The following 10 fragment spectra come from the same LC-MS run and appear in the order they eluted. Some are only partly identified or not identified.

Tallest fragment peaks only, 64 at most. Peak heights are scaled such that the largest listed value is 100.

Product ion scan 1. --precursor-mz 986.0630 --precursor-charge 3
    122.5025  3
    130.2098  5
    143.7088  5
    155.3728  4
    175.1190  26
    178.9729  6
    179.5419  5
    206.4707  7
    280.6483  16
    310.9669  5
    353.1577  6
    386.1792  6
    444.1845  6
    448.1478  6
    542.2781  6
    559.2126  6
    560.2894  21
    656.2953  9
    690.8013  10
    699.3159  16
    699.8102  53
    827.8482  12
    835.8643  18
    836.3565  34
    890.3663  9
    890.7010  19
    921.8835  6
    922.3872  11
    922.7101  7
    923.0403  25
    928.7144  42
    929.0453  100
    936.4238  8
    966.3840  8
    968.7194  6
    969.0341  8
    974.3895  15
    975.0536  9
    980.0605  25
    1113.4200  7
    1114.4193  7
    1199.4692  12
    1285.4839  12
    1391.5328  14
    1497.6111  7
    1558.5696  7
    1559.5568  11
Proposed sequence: GDDRDGYYGNGDTGDSHQQNEN(deam)GGRDR (probable)
Modifications: deamidation on N22
Calculated mass: 2955.1636 Da
Error: +1.2 ppm
Bond coverage: 10 of 26
Order not shown by the fragments: G1-D2, G6-N10, G11-D12, T13-D15, H17-N22, G23-D26
Labelled peaks:
    122.5025  3 [none]
    130.2098  5 [none]
    143.7088  5 [none]
    155.3728  4 [none]
    175.1190  26 [y1+]
    178.9729  6 [none]
    179.5419  5 [none]
    206.4707  7 [none]
    280.6483  16 [y5++]
    310.9669  5 [none]
    353.1577  6 [int SHQ]
    386.1792  6 [int N(deam)GGR]
    444.1845  6 [b4+]
    448.1478  6 [none]
    542.2781  6 [y5-H2O+]
    559.2126  6 [b5+]
    560.2894  21 [y5+]
    656.2953  9 [y11++]
    690.8013  10 [y12-H2O++]
    699.3159  16 [none]
    699.8102  53 [y12++]
    827.8482  12 [y15-NH3++]
    835.8643  18 [none]
    836.3565  34 [y15++]
    890.3663  9 [y24+++]
    890.7010  19 [y24+++ iso1]
    921.8835  6 [none]
    922.3872  11 [y17++]
    922.7101  7 [none]
    923.0403  25 [none]
    928.7144  42 [y25+++]
    929.0453  100 [y25+++ iso1]
    936.4238  8 [none]
    966.3840  8 [none]
    968.7194  6 [none]
    969.0341  8 [none]
    974.3895  15 [none]
    975.0536  9 [none]
    980.0605  25 [p-H2O+++]
    1113.4200  7 [b10+]
    1114.4193  7 [b10+ iso1]
    1199.4692  12 [none]
    1285.4839  12 [b12+]
    1391.5328  14 [b26++]
    1497.6111  7 [none]
    1558.5696  7 [b15+]
    1559.5568  11 [none]

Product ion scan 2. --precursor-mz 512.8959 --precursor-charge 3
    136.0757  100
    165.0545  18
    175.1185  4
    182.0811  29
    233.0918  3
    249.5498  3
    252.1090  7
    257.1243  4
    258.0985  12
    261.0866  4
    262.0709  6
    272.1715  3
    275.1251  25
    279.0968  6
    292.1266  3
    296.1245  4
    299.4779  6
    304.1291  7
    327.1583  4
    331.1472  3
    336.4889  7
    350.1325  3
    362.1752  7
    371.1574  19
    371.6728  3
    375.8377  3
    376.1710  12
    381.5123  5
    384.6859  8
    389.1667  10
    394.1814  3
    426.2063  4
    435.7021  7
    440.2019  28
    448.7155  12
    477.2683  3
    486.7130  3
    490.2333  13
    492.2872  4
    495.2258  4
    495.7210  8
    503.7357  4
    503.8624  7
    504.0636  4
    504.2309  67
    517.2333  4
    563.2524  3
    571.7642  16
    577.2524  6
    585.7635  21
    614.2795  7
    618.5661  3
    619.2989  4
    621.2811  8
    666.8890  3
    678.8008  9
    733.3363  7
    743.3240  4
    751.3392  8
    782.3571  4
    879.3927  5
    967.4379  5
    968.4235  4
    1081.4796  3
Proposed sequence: HHNPQHQQYANY (secure)
Modifications: none
Calculated mass: 1535.6654 Da
Error: +0.3 ppm
Bond coverage: 9 of 11
Specificity: one end was not made by the enzyme
Order not shown by the fragments: P4-Q5
Labelled peaks:
    136.0757  100 [imm(Y)]
    165.0545  18 [none]
    175.1185  4 [none]
    182.0811  29 [y1+]
    233.0918  3 [none]
    249.5498  3 [none]
    252.1090  7 [int HN]
    257.1243  4 [int QQ]
    258.0985  12 [none]
    261.0866  4 [none]
    262.0709  6 [none]
    272.1715  3 [none]
    275.1251  25 [b2+]
    279.0968  6 [y2-NH3+]
    292.1266  3 [int QY]
    296.1245  4 [y2+]
    299.4779  6 [none]
    304.1291  7 [none]
    327.1583  4 [none]
    331.1472  3 [none]
    336.4889  7 [none]
    350.1325  3 [y3-NH3+]
    362.1752  7 [none]
    371.1574  19 [b3-H2O+]
    371.6728  3 [none]
    375.8377  3 [none]
    376.1710  12 [b6++]
    381.5123  5 [none]
    384.6859  8 [none]
    389.1667  10 [b3+]
    394.1814  3 [int QHQ]
    426.2063  4 [none]
    435.7021  7 [none]
    440.2019  28 [b7++]
    448.7155  12 [none]
    477.2683  3 [none]
    486.7130  3 [none]
    490.2333  13 [none]
    492.2872  4 [none]
    495.2258  4 [b8-H2O++]
    495.7210  8 [b8-NH3++]
    503.7357  4 [none]
    503.8624  7 [none]
    504.0636  4 [none]
    504.2309  67 [b8++]
    517.2333  4 [none]
    563.2524  3 [none]
    571.7642  16 [none]
    577.2524  6 [b9-NH3++]
    585.7635  21 [b9++]
    614.2795  7 [b5+]
    618.5661  3 [none]
    619.2989  4 [int PQHQQ]
    621.2811  8 [b10++]
    666.8890  3 [none]
    678.8008  9 [none]
    733.3363  7 [none]
    743.3240  4 [none]
    751.3392  8 [b6+]
    782.3571  4 [int PQHQQY]
    879.3927  5 [b7+]
    967.4379  5 [none]
    968.4235  4 [none]
    1081.4796  3 [none]

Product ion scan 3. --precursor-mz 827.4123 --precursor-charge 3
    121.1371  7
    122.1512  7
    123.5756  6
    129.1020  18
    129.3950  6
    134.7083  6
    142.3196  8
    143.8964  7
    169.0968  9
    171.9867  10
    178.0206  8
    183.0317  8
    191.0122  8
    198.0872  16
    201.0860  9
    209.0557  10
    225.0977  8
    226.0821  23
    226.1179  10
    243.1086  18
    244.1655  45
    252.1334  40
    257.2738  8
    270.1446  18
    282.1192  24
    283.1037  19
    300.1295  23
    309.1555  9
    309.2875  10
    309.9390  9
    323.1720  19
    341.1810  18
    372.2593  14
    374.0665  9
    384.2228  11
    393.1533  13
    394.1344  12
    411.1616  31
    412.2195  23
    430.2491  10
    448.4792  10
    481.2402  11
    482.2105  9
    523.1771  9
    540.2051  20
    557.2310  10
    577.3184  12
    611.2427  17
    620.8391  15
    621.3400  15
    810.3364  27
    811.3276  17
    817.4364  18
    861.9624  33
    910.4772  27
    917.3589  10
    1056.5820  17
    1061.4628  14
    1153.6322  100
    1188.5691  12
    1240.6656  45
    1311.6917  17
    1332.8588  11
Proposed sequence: QNGQEAEAPATAASPTQQQQAKPK at M+1 (probable)
Modifications: none
Calculated mass: 2478.2099 Da
Bond coverage: 10 of 23
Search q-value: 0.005
Order not shown by the fragments: Q1-N2, Q4-E5, A6-E7, A8-A12, T16-A21, P23-K24
Labelled peaks:
    121.1371  7 [none]
    122.1512  7 [none]
    123.5756  6 [none]
    129.1020  18 [y1-H2O+]
    129.3950  6 [none]
    134.7083  6 [none]
    142.3196  8 [none]
    143.8964  7 [none]
    169.0968  9 [int AP]
    171.9867  10 [none]
    178.0206  8 [none]
    183.0317  8 [none]
    191.0122  8 [none]
    198.0872  16 [none]
    201.0860  9 [int EA]
    209.0557  10 [none]
    225.0977  8 [b2-H2O+]
    226.0821  23 [b2-NH3+]
    226.1179  10 [none]
    243.1086  18 [b2+]
    244.1655  45 [y2+]
    252.1334  40 [int PAT-H2O]
    257.2738  8 [none]
    270.1446  18 [int PAT]
    282.1192  24 [b3-H2O+]
    283.1037  19 [b3-NH3+]
    300.1295  23 [b3+]
    309.1555  9 [none]
    309.2875  10 [none]
    309.9390  9 [none]
    323.1720  19 [none]
    341.1810  18 [int APAT]
    372.2593  14 [y3+]
    374.0665  9 [none]
    384.2228  11 [none]
    393.1533  13 [none]
    394.1344  12 [none]
    411.1616  31 [b4-NH3+]
    412.2195  23 [int PATAA]
    430.2491  10 [none]
    448.4792  10 [none]
    481.2402  11 [none]
    482.2105  9 [none]
    523.1771  9 [none]
    540.2051  20 [b5-NH3+]
    557.2310  10 [b5+]
    577.3184  12 [y10++]
    611.2427  17 [b6-NH3+]
    620.8391  15 [y11++]
    621.3400  15 [y11++ iso1]
    810.3364  27 [b8-H2O+]
    811.3276  17 [b8-NH3+]
    817.4364  18 [y16-H2O++]
    861.9624  33 [y17++]
    910.4772  27 [none]
    917.3589  10 [none]
    1056.5820  17 [y9+]
    1061.4628  14 [none]
    1153.6322  100 [y10+]
    1188.5691  12 [none]
    1240.6656  45 [y11+]
    1311.6917  17 [y12+]
    1332.8588  11 [none]

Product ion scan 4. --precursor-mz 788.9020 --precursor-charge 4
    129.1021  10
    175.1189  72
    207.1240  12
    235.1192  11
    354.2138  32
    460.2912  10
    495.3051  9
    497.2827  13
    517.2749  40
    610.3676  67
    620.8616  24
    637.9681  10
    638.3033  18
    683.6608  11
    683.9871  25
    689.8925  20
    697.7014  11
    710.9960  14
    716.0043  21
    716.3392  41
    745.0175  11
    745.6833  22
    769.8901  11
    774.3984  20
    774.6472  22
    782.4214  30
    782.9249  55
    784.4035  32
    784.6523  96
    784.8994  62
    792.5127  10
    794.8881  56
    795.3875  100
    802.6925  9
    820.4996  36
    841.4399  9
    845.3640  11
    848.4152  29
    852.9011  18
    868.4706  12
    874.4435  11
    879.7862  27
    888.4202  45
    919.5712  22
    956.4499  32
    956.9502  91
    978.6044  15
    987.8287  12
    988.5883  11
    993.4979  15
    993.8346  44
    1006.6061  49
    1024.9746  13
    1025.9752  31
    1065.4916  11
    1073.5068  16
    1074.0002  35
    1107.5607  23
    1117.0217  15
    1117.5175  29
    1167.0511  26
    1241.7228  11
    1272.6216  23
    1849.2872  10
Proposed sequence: RPTAAIPIVSPHHADSRPAN(deam)SSEKDNIDR (favoured)
Labelled peaks:
    129.1021  10 [none]
    175.1189  72 [y1+]
    207.1240  12 [int PH-CO]
    235.1192  11 [int PH]
    354.2138  32 [b7++]
    460.2912  10 [b9++]
    495.3051  9 [none]
    497.2827  13 [b5+]
    517.2749  40 [y4+]
    610.3676  67 [b6+]
    620.8616  24 [b12++]
    637.9681  10 [none]
    638.3033  18 [y17+++]
    683.6608  11 [none]
    683.9871  25 [y18+++]
    689.8925  20 [none]
    697.7014  11 [none]
    710.9960  14 [none]
    716.0043  21 [none]
    716.3392  41 [y19+++]
    745.0175  11 [none]
    745.6833  22 [none]
    769.8901  11 [none]
    774.3984  20 [none]
    774.6472  22 [none]
    782.4214  30 [b15++]
    782.9249  55 [b15++ iso1]
    784.4035  32 [p-H2O++++]
    784.6523  96 [p-NH3++++]
    784.8994  62 [p-NH3++++ iso1]
    792.5127  10 [a8+]
    794.8881  56 [none]
    795.3875  100 [y14++]
    802.6925  9 [none]
    820.4996  36 [b8+]
    841.4399  9 [none]
    845.3640  11 [none]
    848.4152  29 [y23+++]
    852.9011  18 [y15++]
    868.4706  12 [none]
    874.4435  11 [none]
    879.7862  27 [none]
    888.4202  45 [y16++]
    919.5712  22 [b9+]
    956.4499  32 [none]
    956.9502  91 [y17++]
    978.6044  15 [none]
    987.8287  12 [none]
    988.5883  11 [b10-H2O+]
    993.4979  15 [b28+++]
    993.8346  44 [b28+++ iso1]
    1006.6061  49 [b10+]
    1024.9746  13 [none]
    1025.9752  31 [none]
    1065.4916  11 [y19-NH3++]
    1073.5068  16 [none]
    1074.0002  35 [y19++]
    1107.5607  23 [none]
    1117.0217  15 [none]
    1117.5175  29 [y20++]
    1167.0511  26 [y21++]
    1241.7228  11 [none]
    1272.6216  23 [none]
    1849.2872  10 [none]

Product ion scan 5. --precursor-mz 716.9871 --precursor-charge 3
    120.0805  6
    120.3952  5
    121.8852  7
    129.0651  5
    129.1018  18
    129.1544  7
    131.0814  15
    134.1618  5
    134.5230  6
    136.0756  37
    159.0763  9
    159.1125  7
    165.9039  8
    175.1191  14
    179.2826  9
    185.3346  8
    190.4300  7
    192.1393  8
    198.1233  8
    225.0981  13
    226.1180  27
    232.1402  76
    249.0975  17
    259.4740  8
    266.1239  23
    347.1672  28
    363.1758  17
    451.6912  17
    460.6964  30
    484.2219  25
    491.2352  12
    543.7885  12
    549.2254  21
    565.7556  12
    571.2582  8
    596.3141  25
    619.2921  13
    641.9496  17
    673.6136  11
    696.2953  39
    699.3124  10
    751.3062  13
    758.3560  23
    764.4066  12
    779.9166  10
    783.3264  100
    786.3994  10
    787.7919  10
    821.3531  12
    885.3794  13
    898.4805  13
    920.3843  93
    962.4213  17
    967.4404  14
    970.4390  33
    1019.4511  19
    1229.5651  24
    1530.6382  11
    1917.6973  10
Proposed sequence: PQHQQYANYVHSFSDDGR (secure)
Modifications: none
Calculated mass: 2147.9409 Da
Error: -0.7 ppm
Bond coverage: 13 of 17
Specificity: one end was not made by the enzyme
Order not shown by the fragments: P1-Q2, Y6-N8, S14-D15
Labelled peaks:
    120.0805  6 [imm(F)]
    120.3952  5 [none]
    121.8852  7 [none]
    129.0651  5 [none]
    129.1018  18 [none]
    129.1544  7 [none]
    131.0814  15 [none]
    134.1618  5 [none]
    134.5230  6 [none]
    136.0756  37 [imm(Y)]
    159.0763  9 [none]
    159.1125  7 [none]
    165.9039  8 [none]
    175.1191  14 [y1+]
    179.2826  9 [none]
    185.3346  8 [none]
    190.4300  7 [none]
    192.1393  8 [none]
    198.1233  8 [a2+]
    225.0981  13 [int HS]
    226.1180  27 [b2+]
    232.1402  76 [y2+]
    249.0975  17 [none]
    259.4740  8 [none]
    266.1239  23 [int QH]
    347.1672  28 [y3+]
    363.1758  17 [b3+]
    451.6912  17 [y8-H2O++]
    460.6964  30 [y8++]
    484.2219  25 [b8++]
    491.2352  12 [b4+]
    543.7885  12 [none]
    549.2254  21 [y5+]
    565.7556  12 [b9++]
    571.2582  8 [none]
    596.3141  25 [none]
    619.2921  13 [b5+]
    641.9496  17 [y16+++]
    673.6136  11 [none]
    696.2953  39 [y6+]
    699.3124  10 [none]
    751.3062  13 [none]
    758.3560  23 [none]
    764.4066  12 [none]
    779.9166  10 [none]
    783.3264  100 [y7+]
    786.3994  10 [none]
    787.7919  10 [none]
    821.3531  12 [y14-NH3++]
    885.3794  13 [y15-NH3++]
    898.4805  13 [none]
    920.3843  93 [y8+]
    962.4213  17 [y16++]
    967.4404  14 [b8+]
    970.4390  33 [none]
    1019.4511  19 [y9+]
    1229.5651  24 [b10+]
    1530.6382  11 [none]
    1917.6973  10 [none]

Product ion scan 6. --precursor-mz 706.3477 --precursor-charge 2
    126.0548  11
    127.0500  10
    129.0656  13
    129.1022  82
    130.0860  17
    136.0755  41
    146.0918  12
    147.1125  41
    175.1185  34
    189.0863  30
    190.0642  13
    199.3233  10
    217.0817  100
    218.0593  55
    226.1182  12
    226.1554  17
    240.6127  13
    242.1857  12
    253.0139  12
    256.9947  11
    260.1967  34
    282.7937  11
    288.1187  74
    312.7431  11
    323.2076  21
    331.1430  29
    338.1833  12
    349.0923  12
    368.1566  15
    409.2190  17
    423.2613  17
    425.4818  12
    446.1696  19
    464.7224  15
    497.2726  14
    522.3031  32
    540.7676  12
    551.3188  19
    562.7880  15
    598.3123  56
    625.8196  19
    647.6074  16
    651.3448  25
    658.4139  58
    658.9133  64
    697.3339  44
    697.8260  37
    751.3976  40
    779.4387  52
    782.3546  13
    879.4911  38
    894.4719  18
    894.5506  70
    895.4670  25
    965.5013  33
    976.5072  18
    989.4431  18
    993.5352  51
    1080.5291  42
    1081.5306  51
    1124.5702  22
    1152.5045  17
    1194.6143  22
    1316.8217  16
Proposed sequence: C(cam)GLDADKELAYR at M+1 (probable)
Modifications: carbamidomethylation on C1
Calculated mass: 1409.6609 Da
Bond coverage: 11 of 11
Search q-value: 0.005
Order not shown by the fragments: none
Labelled peaks:
    126.0548  11 [none]
    127.0500  10 [none]
    129.0656  13 [none]
    129.1022  82 [none]
    130.0860  17 [none]
    136.0755  41 [imm(Y)]
    146.0918  12 [none]
    147.1125  41 [none]
    175.1185  34 [y1+]
    189.0863  30 [none]
    190.0642  13 [a2+]
    199.3233  10 [none]
    217.0817  100 [none]
    218.0593  55 [b2+]
    226.1182  12 [none]
    226.1554  17 [none]
    240.6127  13 [none]
    242.1857  12 [none]
    253.0139  12 [none]
    256.9947  11 [none]
    260.1967  34 [none]
    282.7937  11 [none]
    288.1187  74 [none]
    312.7431  11 [none]
    323.2076  21 [none]
    331.1430  29 [b3+]
    338.1833  12 [y2+]
    349.0923  12 [none]
    368.1566  15 [none]
    409.2190  17 [y3+]
    423.2613  17 [none]
    425.4818  12 [none]
    446.1696  19 [b4+]
    464.7224  15 [none]
    497.2726  14 [none]
    522.3031  32 [y4+]
    540.7676  12 [y9++]
    551.3188  19 [none]
    562.7880  15 [none]
    598.3123  56 [none]
    625.8196  19 [y11++]
    647.6074  16 [none]
    651.3448  25 [y5+]
    658.4139  58 [none]
    658.9133  64 [none]
    697.3339  44 [none]
    697.8260  37 [none]
    751.3976  40 [none]
    779.4387  52 [y6+]
    782.3546  13 [none]
    879.4911  38 [none]
    894.4719  18 [y7+]
    894.5506  70 [none]
    895.4670  25 [none]
    965.5013  33 [y8+]
    976.5072  18 [none]
    989.4431  18 [none]
    993.5352  51 [none]
    1080.5291  42 [y9+]
    1081.5306  51 [y9+ iso1]
    1124.5702  22 [none]
    1152.5045  17 [none]
    1194.6143  22 [none]
    1316.8217  16 [none]

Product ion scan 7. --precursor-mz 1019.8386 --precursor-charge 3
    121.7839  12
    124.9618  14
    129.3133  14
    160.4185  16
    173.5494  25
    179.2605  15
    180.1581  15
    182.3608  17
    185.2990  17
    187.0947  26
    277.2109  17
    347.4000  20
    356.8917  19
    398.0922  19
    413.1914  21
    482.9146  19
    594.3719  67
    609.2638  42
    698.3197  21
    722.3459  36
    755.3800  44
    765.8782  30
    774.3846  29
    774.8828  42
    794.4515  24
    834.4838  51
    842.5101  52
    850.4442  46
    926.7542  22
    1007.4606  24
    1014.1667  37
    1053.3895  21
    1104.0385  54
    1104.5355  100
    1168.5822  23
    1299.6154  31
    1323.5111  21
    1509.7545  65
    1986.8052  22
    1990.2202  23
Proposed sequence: APTSHDLKPPN(deam)NFQPISESSDEAPPPRK (outside chance) / APTSHDLKPPNN(deam)FQPISESSDEAPPPRK (outside chance) / APTSHDLKPPNNFQPISESSDEAPPPRK at M+1 (outside chance) / APTSHDLKPPNNFQ(deam)PISESSDEAPPPRK (outside chance)
Labelled peaks for the first candidate:
    121.7839  12 [none]
    124.9618  14 [none]
    129.3133  14 [none]
    160.4185  16 [none]
    173.5494  25 [none]
    179.2605  15 [none]
    180.1581  15 [none]
    182.3608  17 [none]
    185.2990  17 [none]
    187.0947  26 [none]
    277.2109  17 [none]
    347.4000  20 [none]
    356.8917  19 [none]
    398.0922  19 [none]
    413.1914  21 [none]
    482.9146  19 [none]
    594.3719  67 [y5+]
    609.2638  42 [b6+]
    698.3197  21 [none]
    722.3459  36 [b7+]
    755.3800  44 [y14++]
    765.8782  30 [b14-H2O++]
    774.3846  29 [none]
    774.8828  42 [b14++]
    794.4515  24 [y7+]
    834.4838  51 [none]
    842.5101  52 [none]
    850.4442  46 [b8+]
    926.7542  22 [none]
    1007.4606  24 [none]
    1014.1667  37 [p-NH3+++]
    1053.3895  21 [none]
    1104.0385  54 [none]
    1104.5355  100 [y20++]
    1168.5822  23 [y21++]
    1299.6154  31 [y12+]
    1323.5111  21 [none]
    1509.7545  65 [y14+]
    1986.8052  22 [none]
    1990.2202  23 [none]

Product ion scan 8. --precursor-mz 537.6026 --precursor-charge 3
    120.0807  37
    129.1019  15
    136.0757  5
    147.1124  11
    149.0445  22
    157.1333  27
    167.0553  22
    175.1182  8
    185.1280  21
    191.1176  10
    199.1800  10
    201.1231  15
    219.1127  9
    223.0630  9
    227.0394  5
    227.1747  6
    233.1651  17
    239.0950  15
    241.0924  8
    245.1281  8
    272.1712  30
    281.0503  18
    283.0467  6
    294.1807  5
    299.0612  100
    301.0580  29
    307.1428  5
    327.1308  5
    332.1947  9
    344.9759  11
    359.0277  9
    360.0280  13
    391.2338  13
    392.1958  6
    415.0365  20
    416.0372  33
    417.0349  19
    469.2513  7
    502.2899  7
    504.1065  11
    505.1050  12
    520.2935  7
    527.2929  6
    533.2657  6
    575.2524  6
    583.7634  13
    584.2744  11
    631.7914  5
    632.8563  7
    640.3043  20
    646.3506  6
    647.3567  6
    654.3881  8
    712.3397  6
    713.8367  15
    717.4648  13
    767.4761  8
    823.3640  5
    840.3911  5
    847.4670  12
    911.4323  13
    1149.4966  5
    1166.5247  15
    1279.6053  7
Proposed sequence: unidentified

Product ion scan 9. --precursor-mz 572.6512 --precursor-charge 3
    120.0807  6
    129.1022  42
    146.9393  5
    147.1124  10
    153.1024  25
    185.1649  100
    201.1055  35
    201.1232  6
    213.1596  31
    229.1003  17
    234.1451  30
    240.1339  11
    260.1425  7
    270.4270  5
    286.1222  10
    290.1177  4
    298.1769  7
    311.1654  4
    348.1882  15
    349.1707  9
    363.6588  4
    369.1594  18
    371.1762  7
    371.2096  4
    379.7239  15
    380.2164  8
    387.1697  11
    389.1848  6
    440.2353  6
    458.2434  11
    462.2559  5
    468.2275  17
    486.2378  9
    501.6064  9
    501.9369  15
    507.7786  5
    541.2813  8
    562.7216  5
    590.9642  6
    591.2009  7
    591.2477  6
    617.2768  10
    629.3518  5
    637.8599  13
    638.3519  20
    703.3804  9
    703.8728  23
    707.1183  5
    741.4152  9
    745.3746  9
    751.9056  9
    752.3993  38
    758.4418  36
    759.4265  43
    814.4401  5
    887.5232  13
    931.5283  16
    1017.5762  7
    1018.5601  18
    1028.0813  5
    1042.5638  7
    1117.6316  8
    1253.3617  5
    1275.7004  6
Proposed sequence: IVPMGTVMKPSIIN(deam)SK (probable)
Modifications: deamidation on N14
Calculated mass: 1714.9362 Da
Error: -2.5 ppm
Bond coverage: 11 of 15
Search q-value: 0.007
Order not shown by the fragments: I1-V2, G5-T6, P10-I12
Labelled peaks:
    120.0807  6 [none]
    129.1022  42 [y1-H2O+]
    146.9393  5 [none]
    147.1124  10 [y1+]
    153.1024  25 [none]
    185.1649  100 [a2+]
    201.1055  35 [int PM-CO]
    201.1232  6 [int TV]
    213.1596  31 [b2+]
    229.1003  17 [int PM]
    234.1451  30 [y2+]
    240.1339  11 [none]
    260.1425  7 [int MK]
    270.4270  5 [none]
    286.1222  10 [int PMG]
    290.1177  4 [int MGT]
    298.1769  7 [int PSI]
    311.1654  4 [none]
    348.1882  15 [none]
    349.1707  9 [y3+]
    363.6588  4 [none]
    369.1594  18 [none]
    371.1762  7 [none]
    371.2096  4 [y7-H2O++]
    379.7239  15 [none]
    380.2164  8 [y7++]
    387.1697  11 [int PMGT]
    389.1848  6 [int MGTV]
    440.2353  6 [none]
    458.2434  11 [none]
    462.2559  5 [y4+]
    468.2275  17 [none]
    486.2378  9 [int PMGTV]
    501.6064  9 [none]
    501.9369  15 [y14+++]
    507.7786  5 [none]
    541.2813  8 [none]
    562.7216  5 [none]
    590.9642  6 [none]
    591.2009  7 [none]
    591.2477  6 [none]
    617.2768  10 [int PMGTVM]
    629.3518  5 [y12-H2O++]
    637.8599  13 [none]
    638.3519  20 [y12++]
    703.3804  9 [none]
    703.8728  23 [y13++]
    707.1183  5 [none]
    741.4152  9 [y7-H2O+]
    745.3746  9 [none]
    751.9056  9 [none]
    752.3993  38 [y14++]
    758.4418  36 [none]
    759.4265  43 [y7+]
    814.4401  5 [none]
    887.5232  13 [y8+]
    931.5283  16 [none]
    1017.5762  7 [none]
    1018.5601  18 [y9+]
    1028.0813  5 [none]
    1042.5638  7 [none]
    1117.6316  8 [y10+]
    1253.3617  5 [none]
    1275.7004  6 [y12+]

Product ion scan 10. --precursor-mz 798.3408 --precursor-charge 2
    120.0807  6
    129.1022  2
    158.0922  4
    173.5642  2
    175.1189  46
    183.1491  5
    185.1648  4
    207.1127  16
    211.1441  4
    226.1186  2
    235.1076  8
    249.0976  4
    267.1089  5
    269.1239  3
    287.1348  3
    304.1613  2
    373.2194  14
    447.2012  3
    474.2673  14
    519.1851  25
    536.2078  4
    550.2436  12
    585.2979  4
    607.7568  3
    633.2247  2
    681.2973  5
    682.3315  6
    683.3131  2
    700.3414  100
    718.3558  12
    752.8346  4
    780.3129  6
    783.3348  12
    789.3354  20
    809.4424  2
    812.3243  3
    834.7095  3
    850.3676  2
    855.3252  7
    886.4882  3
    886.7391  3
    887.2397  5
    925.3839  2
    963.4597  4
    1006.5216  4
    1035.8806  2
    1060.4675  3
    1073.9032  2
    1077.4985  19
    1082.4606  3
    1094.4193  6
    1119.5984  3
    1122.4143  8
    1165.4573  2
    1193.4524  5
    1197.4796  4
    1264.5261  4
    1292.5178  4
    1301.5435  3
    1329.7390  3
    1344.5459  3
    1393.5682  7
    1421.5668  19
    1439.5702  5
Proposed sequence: SFFDNISC(cam)EAVER, carrying a sodium ion in place of a proton (+21.982 Da) at an undetermined site (probable)
Labelled peaks:
    120.0807  6 [imm(F)]
    129.1022  2 [none]
    158.0922  4 [y1-NH3+]
    173.5642  2 [none]
    175.1189  46 [y1+]
    183.1491  5 [none]
    185.1648  4 [none]
    207.1127  16 [a2+]
    211.1441  4 [none]
    226.1186  2 [none]
    235.1076  8 [b2+]
    249.0976  4 [none]
    267.1089  5 [none]
    269.1239  3 [none]
    287.1348  3 [y2-NH3+]
    304.1613  2 [y2+]
    373.2194  14 [none]
    447.2012  3 [none]
    474.2673  14 [y4+]
    519.1851  25 [b4+]
    536.2078  4 [none]
    550.2436  12 [none]
    585.2979  4 [y5-H2O+]
    607.7568  3 [y10++]
    633.2247  2 [b5+]
    681.2973  5 [y11++]
    682.3315  6 [none]
    683.3131  2 [none]
    700.3414  100 [none]
    718.3558  12 [none]
    752.8346  4 [none]
    780.3129  6 [none]
    783.3348  12 [none]
    789.3354  20 [p-H2O++]
    809.4424  2 [none]
    812.3243  3 [none]
    834.7095  3 [none]
    850.3676  2 [y7+]
    855.3252  7 [none]
    886.4882  3 [none]
    886.7391  3 [none]
    887.2397  5 [none]
    925.3839  2 [none]
    963.4597  4 [y8+]
    1006.5216  4 [none]
    1035.8806  2 [none]
    1060.4675  3 [y9-NH3+]
    1073.9032  2 [none]
    1077.4985  19 [y9+]
    1082.4606  3 [none]
    1094.4193  6 [a9+]
    1119.5984  3 [none]
    1122.4143  8 [b9+]
    1165.4573  2 [a10+]
    1193.4524  5 [b10+]
    1197.4796  4 [y10-NH3+]
    1264.5261  4 [a11+]
    1292.5178  4 [b11+]
    1301.5435  3 [none]
    1329.7390  3 [none]
    1344.5459  3 [y11-NH3+]
    1393.5682  7 [a12+]
    1421.5668  19 [b12+]
    1439.5702  5 [none]

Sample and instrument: Protease used: trypsin. Instrument | Orbitrap Fusion.